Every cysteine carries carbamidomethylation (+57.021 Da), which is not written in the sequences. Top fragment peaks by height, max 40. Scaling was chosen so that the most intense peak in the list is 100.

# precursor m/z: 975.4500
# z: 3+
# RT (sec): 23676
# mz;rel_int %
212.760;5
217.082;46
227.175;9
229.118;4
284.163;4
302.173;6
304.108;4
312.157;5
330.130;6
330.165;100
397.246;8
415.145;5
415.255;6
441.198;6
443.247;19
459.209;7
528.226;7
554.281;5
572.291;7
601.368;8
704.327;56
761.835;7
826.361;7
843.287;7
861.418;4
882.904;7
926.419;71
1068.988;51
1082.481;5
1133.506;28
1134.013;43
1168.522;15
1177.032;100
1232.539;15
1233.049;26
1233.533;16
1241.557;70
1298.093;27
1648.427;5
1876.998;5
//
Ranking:
#1 TDLLESEWVSLEDCCTNRDELLAR - firm, 99%
Modifications: only the fixed ones
Molecular formula: C121H194N34O46S2
Precursor mass error: -1.6 ppm
Explained intensity: 89%
Backbone bonds with an ion: 12 of 23
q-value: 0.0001
Protein match: Calponin-homology (CH) domain-containing protein (TRIADDRAFT_61380, B3SAU1)
Protein positions: 1566-1589
Precursor neutral mass: 2923.328 Da
Stretches of unproven order: T1-D2, W8-V9, C14-D19, E20-R24
Fragment matches: y5 = 601.368, y11^2 = 704.327, y12^2 +D = 761.835, y13^2 +E = 826.361, y14^2 +L = 882.904, y15^2 +S = 926.419, y17^2 +WV = 1068.988, y18^2 +E = 1133.506, y19^2 +S = 1177.032, y20^2 +E = 1241.557, y21^2 +L = 1298.093, b2 +TD = 217.082, b3 +L = 330.165, b4 +L = 443.247, b5 +E = 572.291, y19-NH3^2 = 1168.522, y20-H2O^2 = 1232.539, y20-NH3^2 = 1233.049, b3-H2O = 312.157, b5-H2O = 554.281, a3 = 302.173, a4 = 415.255, LL internal = 227.175, DL internal = 229.118, LESE internal = 459.209, y18^2 M+1 = 1134.013

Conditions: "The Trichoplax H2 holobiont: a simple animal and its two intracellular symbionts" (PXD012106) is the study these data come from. The sample under study is from Trichoplax sp. H2. Protease: trypsin. The instrument was Q Exactive, and the fragmentation method was HCD.